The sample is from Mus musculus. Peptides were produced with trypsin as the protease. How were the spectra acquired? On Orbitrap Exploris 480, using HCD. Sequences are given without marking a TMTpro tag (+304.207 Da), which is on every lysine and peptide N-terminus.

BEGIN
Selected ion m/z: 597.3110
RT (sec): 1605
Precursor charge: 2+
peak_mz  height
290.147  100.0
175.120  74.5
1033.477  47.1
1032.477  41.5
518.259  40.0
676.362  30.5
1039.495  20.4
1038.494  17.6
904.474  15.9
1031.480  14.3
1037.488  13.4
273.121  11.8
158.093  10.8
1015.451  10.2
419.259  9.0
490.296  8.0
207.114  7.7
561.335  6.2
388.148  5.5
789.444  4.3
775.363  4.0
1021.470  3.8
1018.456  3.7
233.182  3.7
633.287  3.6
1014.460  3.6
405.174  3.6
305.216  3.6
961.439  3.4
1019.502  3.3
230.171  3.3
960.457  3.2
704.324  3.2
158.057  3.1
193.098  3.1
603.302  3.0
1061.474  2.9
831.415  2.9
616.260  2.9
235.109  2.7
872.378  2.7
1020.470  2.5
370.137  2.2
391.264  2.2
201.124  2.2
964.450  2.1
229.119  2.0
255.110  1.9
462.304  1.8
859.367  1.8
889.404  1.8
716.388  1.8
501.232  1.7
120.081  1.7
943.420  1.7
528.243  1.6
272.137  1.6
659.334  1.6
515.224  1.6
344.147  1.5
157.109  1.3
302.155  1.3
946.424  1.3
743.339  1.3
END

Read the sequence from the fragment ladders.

A neutral mass of 1192.607 Da follows from the precursor at m/z 597.3110 with charge 2+.

y ladder as read from the C-terminus, with water plus a proton (19.018) as the base:
y1 175.120: +156.102 = R
y2 290.147: +115.027 = D
y3 405.174: +115.027 = D
y4 518.259: +113.085 = L/I
y5 633.287: +115.028 = D
y6 704.324: +71.037 = A
y7 775.363: +71.039 = A
End of the y ladder to MH+: 418.25 = N with the terminal +304.21

b-ion ladder, read starting at the N-terminus, from a single proton (1.007):
b1 419.259: +418.252 = N with the terminal +304.21
b2 490.296: +71.037 = A
b3 561.335: +71.039 = A
b4 676.362: +115.027 = D
b5 789.444: +113.082 = L/I
b6 904.474: +115.030 = D
b7 1019.502: +115.028 = D
From the final b ion to the whole peptide (MH+ minus water): 156.10 = R

NAADLDDR, calculated mass 1192.601 Da, is the peptide that was matched. The masses do not tell L from I, so that choice is not read from the ladders.

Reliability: 99%
Labelled peaks: 157.109 is y1-H2O, 158.093 is y1-NH3, 175.120 is y1, 201.124 is int(DL-CO), 229.119 is int(DL), 272.137 is y2-H2O, 273.121 is y2-NH3, 290.147 is y2, 305.216 is whole tag, 344.147 is int(DLD), 388.148 is y3-NH3, 391.264 is a1, 405.174 is y3, 419.259 is b1, 462.304 is a2, 490.296 is b2, 501.232 is y4-NH3, 518.259 is y4, 561.335 is b3, 616.260 is y5-NH3, 633.287 is y5, 659.334 is b4-NH3, 676.362 is b4, 704.324 is y6, 775.363 is y7, 789.444 is b5, 904.474 is b6, 1019.502 is b7